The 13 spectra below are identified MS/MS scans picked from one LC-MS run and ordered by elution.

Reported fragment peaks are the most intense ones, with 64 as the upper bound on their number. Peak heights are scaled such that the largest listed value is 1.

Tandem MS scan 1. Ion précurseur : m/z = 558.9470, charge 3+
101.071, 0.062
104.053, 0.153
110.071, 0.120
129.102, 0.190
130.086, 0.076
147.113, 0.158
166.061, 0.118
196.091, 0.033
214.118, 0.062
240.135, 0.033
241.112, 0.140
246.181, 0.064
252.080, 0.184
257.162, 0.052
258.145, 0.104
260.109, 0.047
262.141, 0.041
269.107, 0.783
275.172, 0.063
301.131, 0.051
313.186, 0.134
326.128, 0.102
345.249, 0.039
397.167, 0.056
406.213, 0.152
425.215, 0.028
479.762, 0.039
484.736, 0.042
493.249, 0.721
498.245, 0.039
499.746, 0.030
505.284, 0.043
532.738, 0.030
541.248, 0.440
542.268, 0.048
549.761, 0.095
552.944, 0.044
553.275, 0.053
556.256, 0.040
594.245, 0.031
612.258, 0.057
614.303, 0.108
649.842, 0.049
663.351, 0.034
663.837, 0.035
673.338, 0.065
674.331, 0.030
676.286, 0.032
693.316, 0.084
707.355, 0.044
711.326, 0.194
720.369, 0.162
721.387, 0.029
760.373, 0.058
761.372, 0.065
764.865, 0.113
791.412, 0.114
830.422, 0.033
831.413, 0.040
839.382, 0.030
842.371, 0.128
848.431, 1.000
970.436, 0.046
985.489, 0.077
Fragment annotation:
101.071  imm. Q
104.053  imm. M
129.102  y1-H2O
130.086  y1-NH3
147.113  y1
262.141  y2
499.746  b9++
552.944  precursor-H2O+++
553.275  precursor-NH3+++
614.303  b11++
663.837  b12++
707.355  b13++
764.865  b14++
Proposed peptides:
1. REMGRPAAETQVSDK, 0.90
Bond coverage: 5 of 14
Observed mass: 1673.819 Da
Another precursor seems to contribute: MHGAGGTVMQK (2+, m/z 558.77): b2 269.107, y2 275.172, b3 326.128, b4 397.167, y3 406.213, y4 505.284, b7 612.258, y6 663.351, b8 711.326, y7 720.369, y8 791.412, b9 842.371, y9 848.431, y10 985.489

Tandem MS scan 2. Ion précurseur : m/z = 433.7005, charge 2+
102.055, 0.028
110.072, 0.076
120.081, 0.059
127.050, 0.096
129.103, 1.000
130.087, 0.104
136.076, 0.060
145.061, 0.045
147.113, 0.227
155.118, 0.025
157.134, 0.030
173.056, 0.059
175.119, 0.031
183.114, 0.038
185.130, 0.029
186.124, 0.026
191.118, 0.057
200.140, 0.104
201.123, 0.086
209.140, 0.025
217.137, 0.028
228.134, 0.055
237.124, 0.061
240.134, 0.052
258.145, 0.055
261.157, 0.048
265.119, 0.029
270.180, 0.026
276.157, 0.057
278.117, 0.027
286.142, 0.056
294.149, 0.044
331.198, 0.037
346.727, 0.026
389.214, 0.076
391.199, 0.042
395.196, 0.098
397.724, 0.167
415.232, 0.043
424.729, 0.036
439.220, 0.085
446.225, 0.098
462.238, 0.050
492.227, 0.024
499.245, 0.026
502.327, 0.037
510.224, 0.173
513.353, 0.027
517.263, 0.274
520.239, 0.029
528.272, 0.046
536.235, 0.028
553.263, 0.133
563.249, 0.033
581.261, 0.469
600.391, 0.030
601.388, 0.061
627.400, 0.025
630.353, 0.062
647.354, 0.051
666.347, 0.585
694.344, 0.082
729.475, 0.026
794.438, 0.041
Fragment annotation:
129.103  y1-H2O
130.087  y1-NH3
145.061  a2
147.113  y1
173.056  b2
258.145  a3
286.142  b3
294.149  y2
331.198  y3-CH4SO
395.196  y3
446.225  y4-CH4SO
510.224  y4
517.263  y5-CH4SO
563.249  y5-H2O
581.261  y5
694.344  y6
Proposed peptides:
1. GDIADTM[Oxidation]K, 0.99
Bond coverage: 6 of 7
Observed mass: 865.386 Da

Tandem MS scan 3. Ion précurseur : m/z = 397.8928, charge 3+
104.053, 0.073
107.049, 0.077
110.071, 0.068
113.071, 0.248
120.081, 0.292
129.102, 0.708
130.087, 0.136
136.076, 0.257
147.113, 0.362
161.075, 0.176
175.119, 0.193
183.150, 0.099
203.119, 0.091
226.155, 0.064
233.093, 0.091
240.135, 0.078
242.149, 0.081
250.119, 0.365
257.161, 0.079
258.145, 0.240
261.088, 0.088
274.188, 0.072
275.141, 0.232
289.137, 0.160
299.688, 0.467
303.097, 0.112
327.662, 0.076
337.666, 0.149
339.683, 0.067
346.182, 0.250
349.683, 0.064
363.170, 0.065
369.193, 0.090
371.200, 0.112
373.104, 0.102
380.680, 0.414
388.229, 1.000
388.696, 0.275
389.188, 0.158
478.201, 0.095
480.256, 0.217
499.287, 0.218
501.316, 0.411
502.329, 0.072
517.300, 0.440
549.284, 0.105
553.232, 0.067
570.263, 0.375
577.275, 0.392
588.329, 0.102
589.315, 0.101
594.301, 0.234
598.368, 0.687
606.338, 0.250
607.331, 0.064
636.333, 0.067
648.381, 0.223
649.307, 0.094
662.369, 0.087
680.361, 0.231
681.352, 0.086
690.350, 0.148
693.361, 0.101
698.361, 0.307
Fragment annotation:
110.071  imm. H
175.119  y1
257.161  y2-NH3
274.188  y2
289.137  b5-NH3++
299.688  y5++
337.666  b6-NH3++
346.182  b6++
371.200  y3-NH3
388.229  y3
480.256  b4
501.316  y4
577.275  b5-NH3
594.301  b5
598.368  y5
Proposed peptides:
1. KHDVNPLNVR, 0.99
Bond coverage: 6 of 9
Observed mass: 1190.657 Da

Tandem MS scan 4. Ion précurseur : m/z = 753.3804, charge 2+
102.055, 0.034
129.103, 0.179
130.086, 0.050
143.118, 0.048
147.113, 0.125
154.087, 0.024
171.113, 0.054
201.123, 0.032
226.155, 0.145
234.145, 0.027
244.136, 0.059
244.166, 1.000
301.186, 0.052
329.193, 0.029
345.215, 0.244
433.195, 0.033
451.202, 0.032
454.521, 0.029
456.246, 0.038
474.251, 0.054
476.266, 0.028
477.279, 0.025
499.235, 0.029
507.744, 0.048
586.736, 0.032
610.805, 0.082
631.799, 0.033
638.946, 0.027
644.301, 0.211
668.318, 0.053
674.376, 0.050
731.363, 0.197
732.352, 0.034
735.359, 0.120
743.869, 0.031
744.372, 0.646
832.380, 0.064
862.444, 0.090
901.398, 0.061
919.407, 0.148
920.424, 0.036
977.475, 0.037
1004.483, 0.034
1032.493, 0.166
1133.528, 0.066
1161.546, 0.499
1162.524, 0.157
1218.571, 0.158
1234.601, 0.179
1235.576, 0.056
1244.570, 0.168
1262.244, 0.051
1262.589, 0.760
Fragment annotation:
102.055  imm. E
129.103  y1-H2O
130.086  y1-NH3
143.118  a2
147.113  y1
171.113  b2
201.123  internal SL
226.155  y2-H2O
244.166  y2
345.215  y3
451.202  b9-H2O++
456.246  y4-H2O
474.251  y4
507.744  b10-H2O++
610.805  y11++
631.799  b12++
644.301  b6
668.318  y12++
674.376  y6
744.372  precursor-H2O++
832.380  b8
862.444  y8
901.398  b9-H2O
919.407  b9
977.475  y9
1032.493  b10
1161.546  b11
1244.570  b12-H2O
1262.589  b12
Proposed peptides:
1. GIDRSDSTSLETPK, 0.99
Bond coverage: 10 of 13
Observed mass: 1504.746 Da

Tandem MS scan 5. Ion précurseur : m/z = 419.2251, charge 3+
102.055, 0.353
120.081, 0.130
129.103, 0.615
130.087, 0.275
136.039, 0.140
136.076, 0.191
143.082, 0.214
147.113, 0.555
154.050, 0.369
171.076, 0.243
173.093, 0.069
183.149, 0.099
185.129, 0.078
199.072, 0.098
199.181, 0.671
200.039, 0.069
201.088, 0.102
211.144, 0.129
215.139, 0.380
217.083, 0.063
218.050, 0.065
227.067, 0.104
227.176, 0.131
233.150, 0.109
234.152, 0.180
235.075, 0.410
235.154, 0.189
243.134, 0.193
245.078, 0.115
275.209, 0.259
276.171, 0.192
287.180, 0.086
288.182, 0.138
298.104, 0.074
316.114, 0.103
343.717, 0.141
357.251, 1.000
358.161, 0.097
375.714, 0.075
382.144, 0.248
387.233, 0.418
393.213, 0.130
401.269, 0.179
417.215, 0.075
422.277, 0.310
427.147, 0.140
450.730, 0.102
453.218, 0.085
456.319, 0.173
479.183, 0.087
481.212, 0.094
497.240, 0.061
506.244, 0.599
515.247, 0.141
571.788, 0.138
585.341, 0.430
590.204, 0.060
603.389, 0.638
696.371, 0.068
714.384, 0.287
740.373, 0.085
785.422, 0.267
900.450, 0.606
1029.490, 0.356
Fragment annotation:
102.055  imm. E
120.081  imm. F
129.103  y1-H2O
130.087  y1-NH3
136.076  imm. Y
147.113  y1
199.181  a2
227.176  b2
275.209  y2
298.104  internal EDA-H2O
316.114  internal EDA
358.161  internal IED
393.213  y6++
422.277  y3
450.730  y7++
506.244  y8-H2O++
515.247  y8++
571.788  y9++
585.341  y4
696.371  y5-H2O
714.384  y5
785.422  y6
900.450  y7
1029.490  y8
Proposed peptides:
1. IIEDAEYFKK, 0.99
Bond coverage: 9 of 9
Observed mass: 1254.653 Da

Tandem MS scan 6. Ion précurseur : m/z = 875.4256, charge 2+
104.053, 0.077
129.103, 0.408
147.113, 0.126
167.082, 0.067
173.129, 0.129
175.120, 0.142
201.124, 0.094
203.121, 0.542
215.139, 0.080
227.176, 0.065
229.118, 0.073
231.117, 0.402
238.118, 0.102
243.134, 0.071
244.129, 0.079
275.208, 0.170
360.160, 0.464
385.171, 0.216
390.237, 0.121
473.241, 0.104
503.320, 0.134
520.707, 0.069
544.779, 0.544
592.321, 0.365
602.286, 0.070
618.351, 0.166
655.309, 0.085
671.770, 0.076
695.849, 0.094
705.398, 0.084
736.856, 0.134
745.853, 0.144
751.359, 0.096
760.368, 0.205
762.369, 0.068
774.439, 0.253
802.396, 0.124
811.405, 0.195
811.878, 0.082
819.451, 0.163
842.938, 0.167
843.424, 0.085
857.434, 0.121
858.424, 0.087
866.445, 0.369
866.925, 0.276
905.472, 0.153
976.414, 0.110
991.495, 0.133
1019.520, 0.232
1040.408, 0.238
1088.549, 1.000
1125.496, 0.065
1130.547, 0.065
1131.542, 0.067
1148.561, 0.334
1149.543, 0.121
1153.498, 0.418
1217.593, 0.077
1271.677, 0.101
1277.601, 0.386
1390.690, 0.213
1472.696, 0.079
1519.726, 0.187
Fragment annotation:
104.053  imm. M
129.103  y1-H2O
147.113  y1
201.124  internal VE-CO
203.121  a2
215.139  internal EL-CO
229.118  internal VE
231.117  b2
243.134  internal EL
244.129  internal DK
275.208  y2
360.160  b3
390.237  y3
473.241  b4
503.320  y4
602.286  b5
618.351  y5
695.849  y12++
751.359  y13-H2O++
760.368  y13++
774.439  y7
905.472  y8
976.414  b8
1019.520  y9
1130.547  y10-H2O
1131.542  y10-NH3
1148.561  y10
1277.601  y11
1390.690  y12
1519.726  y13
Proposed peptides:
1. MVELEENMGVDIDKK, 0.99
Bond coverage: 12 of 14
Observed mass: 1748.837 Da

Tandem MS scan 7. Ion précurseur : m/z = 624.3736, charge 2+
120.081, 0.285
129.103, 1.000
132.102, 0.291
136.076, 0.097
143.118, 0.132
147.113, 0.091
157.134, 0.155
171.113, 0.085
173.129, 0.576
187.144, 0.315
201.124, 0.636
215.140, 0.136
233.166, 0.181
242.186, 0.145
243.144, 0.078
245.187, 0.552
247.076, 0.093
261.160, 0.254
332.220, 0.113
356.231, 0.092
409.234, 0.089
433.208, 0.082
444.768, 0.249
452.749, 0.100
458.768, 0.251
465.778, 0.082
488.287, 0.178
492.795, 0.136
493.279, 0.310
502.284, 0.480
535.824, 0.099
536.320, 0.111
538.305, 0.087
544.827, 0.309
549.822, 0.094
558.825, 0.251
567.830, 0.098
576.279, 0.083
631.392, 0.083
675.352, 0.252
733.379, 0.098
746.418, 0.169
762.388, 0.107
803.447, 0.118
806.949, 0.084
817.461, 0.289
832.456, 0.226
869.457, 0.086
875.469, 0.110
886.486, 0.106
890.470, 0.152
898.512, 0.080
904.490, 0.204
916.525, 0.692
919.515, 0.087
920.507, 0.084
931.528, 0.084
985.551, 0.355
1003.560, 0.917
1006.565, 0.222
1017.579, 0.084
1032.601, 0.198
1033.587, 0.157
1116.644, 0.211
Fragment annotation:
120.081  imm. F
132.102  y1
143.118  internal AV-CO
171.113  internal AV
173.129  internal SL-CO
201.124  internal SL
242.186  b2
243.144  internal KN
245.187  y2
332.220  y3
356.231  b3
409.234  b7++
433.208  internal FDAV
458.768  b8++
493.279  b9-H2O++
502.284  b9++
549.822  b10-H2O++
558.825  b10++
567.830  y10++
631.392  b5
746.418  b6
817.461  b7
898.512  b8-H2O
916.525  b8
985.551  b9-H2O
1003.560  b9
1006.565  y9
1116.644  b10
Proposed peptides:
1. IKNKFDAVSLL, 0.99
Bond coverage: 9 of 10
Observed mass: 1246.733 Da

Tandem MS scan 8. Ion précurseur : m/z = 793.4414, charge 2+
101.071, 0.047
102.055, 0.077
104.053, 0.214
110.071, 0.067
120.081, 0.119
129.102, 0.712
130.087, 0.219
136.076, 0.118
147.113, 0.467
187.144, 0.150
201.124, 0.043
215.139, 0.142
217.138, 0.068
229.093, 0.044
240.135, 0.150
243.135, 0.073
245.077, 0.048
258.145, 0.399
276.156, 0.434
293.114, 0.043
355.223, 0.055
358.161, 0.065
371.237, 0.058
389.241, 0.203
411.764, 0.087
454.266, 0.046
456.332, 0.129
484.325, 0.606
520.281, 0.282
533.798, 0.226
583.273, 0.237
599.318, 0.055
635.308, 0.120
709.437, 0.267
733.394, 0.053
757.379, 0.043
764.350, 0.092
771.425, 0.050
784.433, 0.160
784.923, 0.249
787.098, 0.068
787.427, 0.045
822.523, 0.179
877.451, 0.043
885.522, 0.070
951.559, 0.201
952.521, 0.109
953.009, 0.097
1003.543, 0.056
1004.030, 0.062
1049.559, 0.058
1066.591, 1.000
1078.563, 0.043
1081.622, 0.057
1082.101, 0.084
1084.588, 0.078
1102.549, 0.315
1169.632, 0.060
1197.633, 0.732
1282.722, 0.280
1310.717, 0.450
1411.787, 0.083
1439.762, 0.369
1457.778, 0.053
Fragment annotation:
101.071  imm. Q
102.055  imm. E
104.053  imm. M
129.102  y1-H2O
130.087  y1-NH3
147.113  y1
187.144  internal LT-CO
215.139  internal LT
243.135  internal IE
245.077  internal ED
258.145  y2-H2O
276.156  y2
355.223  b6++
358.161  internal IED
371.237  b3
389.241  y3
411.764  b7++
456.332  a4
484.325  b4
520.281  y4
533.798  b9++
583.273  internal PQIED
599.318  b10++
635.308  y5
709.437  b6
764.350  y6
784.433  precursor-H2O++
784.923  precursor-NH3++
822.523  b7
951.559  b8
1049.559  b9-NH3
1066.591  b9
1102.549  y9
1169.632  a10
1197.633  b10
1282.722  a11
1310.717  b11
1439.762  b12
Proposed peptides:
1. RLTIPQIEDMIEK, 0.99
Bond coverage: 9 of 12
Observed mass: 1584.868 Da

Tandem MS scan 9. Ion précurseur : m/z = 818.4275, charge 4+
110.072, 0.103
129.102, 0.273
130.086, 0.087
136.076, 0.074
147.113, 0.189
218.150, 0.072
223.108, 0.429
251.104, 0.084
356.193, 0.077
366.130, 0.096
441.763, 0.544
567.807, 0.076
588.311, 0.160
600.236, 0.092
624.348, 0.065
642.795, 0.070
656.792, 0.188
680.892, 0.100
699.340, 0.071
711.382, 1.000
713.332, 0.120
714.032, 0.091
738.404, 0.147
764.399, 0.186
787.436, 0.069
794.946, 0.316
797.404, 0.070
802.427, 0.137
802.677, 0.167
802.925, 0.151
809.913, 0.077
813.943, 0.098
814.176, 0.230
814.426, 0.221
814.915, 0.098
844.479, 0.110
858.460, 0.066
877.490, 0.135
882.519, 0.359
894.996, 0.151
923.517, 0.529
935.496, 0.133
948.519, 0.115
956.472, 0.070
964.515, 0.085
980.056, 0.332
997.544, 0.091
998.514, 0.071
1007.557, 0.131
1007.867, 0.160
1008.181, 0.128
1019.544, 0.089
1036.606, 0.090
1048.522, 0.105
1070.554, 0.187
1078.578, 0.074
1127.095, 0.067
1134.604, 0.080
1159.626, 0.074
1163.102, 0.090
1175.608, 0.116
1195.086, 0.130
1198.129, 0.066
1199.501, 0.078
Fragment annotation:
110.072  imm. H
129.102  y1-H2O
130.086  y1-NH3
136.076  imm. Y
147.113  y1
218.150  y2
223.108  a2
251.104  b2
366.130  b3
441.763  y9++
567.807  y11++
624.348  y12++
656.792  b11++
680.892  y13++
713.332  b12++
738.404  y14++
794.946  y15++
802.427  precursor-CH4SO++++
802.677  precursor-CH4SO++++ M+1
802.925  precursor-CH4SO++++ M+2
814.176  precursor-NH3++++
814.426  precursor-NH3++++ M+1
844.479  y16++
882.519  y9
894.996  y17++
923.517  y18++
980.056  y19++
997.544  y10
1036.606  y20++
1134.604  y11
1195.086  b21++
1199.501  b10
Proposed peptides:
1. SYDEM[Oxidation]EKDGKILGTVIDILHDPGRSAPVAK, 0.99
Bond coverage: 16 of 29
Observed mass: 3269.681 Da

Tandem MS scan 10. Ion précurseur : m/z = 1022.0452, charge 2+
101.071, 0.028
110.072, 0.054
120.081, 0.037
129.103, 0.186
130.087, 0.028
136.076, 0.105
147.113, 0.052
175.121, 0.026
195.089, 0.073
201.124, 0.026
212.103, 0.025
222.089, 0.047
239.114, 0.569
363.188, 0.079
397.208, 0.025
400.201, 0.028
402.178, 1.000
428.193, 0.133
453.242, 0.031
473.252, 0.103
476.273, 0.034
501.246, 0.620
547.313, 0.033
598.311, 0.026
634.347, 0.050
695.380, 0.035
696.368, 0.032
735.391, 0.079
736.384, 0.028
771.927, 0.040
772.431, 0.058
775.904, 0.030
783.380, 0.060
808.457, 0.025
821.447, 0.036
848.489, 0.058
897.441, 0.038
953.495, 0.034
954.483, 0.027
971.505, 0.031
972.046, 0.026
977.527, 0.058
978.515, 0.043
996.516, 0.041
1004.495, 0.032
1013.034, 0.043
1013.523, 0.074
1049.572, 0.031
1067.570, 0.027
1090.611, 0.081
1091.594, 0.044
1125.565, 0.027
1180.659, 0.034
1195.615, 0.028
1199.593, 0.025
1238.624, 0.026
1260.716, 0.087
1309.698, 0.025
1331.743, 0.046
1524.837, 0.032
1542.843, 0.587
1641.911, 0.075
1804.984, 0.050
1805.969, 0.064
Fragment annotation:
110.072  imm. H
129.103  y1-H2O
130.087  y1-NH3
136.076  imm. Y
147.113  y1
201.124  internal IS
212.103  internal PN
239.114  b2
363.188  y3
400.201  internal HYV
402.178  b3
473.252  a4
476.273  y4
501.246  b4
547.313  y5
598.311  b11++
634.347  y6
696.368  b13-H2O++
735.391  y7
771.927  y15++
772.431  y15++ M+1
775.904  b15-NH3++
783.380  b7
821.447  y16++
848.489  y8
953.495  b9
971.505  y18++
977.527  y9
1013.034  precursor-H2O++
1013.523  precursor-NH3++
1090.611  y10
1195.615  b11
1260.716  y12
1331.743  y13
1524.837  y15-H2O
1542.843  y15
1641.911  y16
1804.984  y17
Proposed peptides:
1. THYVPNAGILELTSAISEK, 0.99
Bond coverage: 15 of 18
Observed mass: 2042.076 Da

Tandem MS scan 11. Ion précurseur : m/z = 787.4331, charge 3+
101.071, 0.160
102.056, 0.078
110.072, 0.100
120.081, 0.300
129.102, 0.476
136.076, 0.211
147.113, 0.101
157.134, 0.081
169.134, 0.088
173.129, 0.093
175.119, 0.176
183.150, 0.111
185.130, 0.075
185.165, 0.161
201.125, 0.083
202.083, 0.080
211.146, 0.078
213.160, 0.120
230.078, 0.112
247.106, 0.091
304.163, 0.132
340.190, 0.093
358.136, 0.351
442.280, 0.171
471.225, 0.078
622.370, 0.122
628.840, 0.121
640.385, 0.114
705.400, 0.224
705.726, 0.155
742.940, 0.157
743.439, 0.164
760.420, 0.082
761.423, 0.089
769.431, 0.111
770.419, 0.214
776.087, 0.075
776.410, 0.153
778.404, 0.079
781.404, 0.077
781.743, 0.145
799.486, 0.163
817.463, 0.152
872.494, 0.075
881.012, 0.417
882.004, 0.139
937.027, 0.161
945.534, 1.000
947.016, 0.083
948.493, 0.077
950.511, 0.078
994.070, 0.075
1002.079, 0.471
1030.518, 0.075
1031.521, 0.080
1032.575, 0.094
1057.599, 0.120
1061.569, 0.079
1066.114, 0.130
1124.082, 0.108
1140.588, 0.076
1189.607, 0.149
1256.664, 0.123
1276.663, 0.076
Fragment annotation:
101.071  imm. Q
102.056  imm. E
136.076  imm. Y
175.119  y1
202.083  a2
230.078  b2
358.136  b3
471.225  b4
742.940  y12++
743.439  y12++ M+1
781.743  precursor-NH3+++
799.486  y13++
872.494  y14-NH3++
881.012  y14++
937.027  y15-NH3++
945.534  y15++
1002.079  y16++
1057.599  y17-NH3++
1066.114  y17++
Proposed peptides:
1. NDQIEYIVNKLKEQINSRR, 0.90
Bond coverage: 7 of 18
Observed mass: 2359.277 Da

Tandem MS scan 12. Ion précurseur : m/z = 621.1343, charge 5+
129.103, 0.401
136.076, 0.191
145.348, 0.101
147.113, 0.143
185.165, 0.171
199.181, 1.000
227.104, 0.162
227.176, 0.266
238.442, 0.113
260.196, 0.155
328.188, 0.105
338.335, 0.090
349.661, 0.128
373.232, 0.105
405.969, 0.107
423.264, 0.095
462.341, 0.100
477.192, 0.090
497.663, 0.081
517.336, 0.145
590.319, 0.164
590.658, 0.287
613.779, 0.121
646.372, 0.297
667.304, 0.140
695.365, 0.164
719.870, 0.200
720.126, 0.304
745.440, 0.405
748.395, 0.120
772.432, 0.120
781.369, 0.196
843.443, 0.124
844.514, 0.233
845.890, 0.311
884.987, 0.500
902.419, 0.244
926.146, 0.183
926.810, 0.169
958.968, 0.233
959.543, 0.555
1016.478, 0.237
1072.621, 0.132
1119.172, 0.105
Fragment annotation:
129.103  y1-H2O
136.076  imm. Y
147.113  y1
199.181  a2
227.104  internal PE
227.176  b2
260.196  y2
328.188  internal IDV
373.232  y6++
517.336  y4
590.319  y15+++
590.658  y15+++ M+1
646.372  y5
745.440  y6
844.514  y7
884.987  y15++
926.146  y23+++
958.968  b16++
959.543  y8
1072.621  y9
Proposed peptides:
1. IIVSYHDFEKTPEIDELIDVVEKELK, 0.90
Bond coverage: 12 of 25
Observed mass: 3100.635 Da

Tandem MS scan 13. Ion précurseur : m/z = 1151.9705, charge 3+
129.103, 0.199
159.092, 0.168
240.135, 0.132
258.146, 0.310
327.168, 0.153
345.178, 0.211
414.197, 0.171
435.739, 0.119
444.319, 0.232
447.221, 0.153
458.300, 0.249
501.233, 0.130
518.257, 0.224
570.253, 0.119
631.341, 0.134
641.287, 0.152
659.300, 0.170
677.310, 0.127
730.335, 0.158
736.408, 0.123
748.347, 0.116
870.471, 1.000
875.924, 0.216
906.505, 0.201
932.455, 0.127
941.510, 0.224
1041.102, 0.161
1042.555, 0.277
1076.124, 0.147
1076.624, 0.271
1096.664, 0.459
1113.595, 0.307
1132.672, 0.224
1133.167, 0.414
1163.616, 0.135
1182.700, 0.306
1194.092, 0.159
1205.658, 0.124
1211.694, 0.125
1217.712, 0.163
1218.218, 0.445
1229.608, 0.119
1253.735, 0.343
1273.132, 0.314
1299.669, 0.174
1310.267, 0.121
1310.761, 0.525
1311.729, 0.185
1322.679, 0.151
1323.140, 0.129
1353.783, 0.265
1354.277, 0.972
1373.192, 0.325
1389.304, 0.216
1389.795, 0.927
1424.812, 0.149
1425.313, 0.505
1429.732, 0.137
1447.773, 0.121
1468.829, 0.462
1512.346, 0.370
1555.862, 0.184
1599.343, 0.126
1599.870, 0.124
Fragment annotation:
129.103  y1-H2O
240.135  b3-H2O
258.146  b3
327.168  b4-H2O
345.178  b4
414.197  b5-H2O
444.319  y4
501.233  b6-H2O
659.300  b8-H2O
677.310  b8
730.335  b9-H2O
748.347  b9
1076.124  y21++
1076.624  y21++ M+1
1096.664  y10
1113.595  b25-NH3++
1132.672  y22++
1133.167  y22++ M+1
1211.694  y11
1217.712  y24++
1218.218  y24++ M+1
1310.267  y26++
1310.761  y12
1353.783  y27++
1389.304  y28++
1424.812  y29++
Proposed peptides:
1. SGLSSSSAASNAAVLATIGALGEKVDPDLVLDLAIK, 0.90
Bond coverage: 13 of 35
Observed mass: 3452.890 Da

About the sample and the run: The study covers Nitratidesulfovibrio vulgaris str. Hildenborough and Methanococcus maripaludis S2. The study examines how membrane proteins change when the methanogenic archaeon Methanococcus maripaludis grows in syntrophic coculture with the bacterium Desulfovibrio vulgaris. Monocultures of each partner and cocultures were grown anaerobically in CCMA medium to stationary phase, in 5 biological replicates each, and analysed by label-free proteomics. Recorded for this sample: treatment: monoculture; material: whole cells; medium: CCMA medium, anaerobic, 37 °C; time: stationary phase. The enzyme used for digestion was trypsin. Instrument and fragmentation method: Orbitrap Exploris 480, HCD.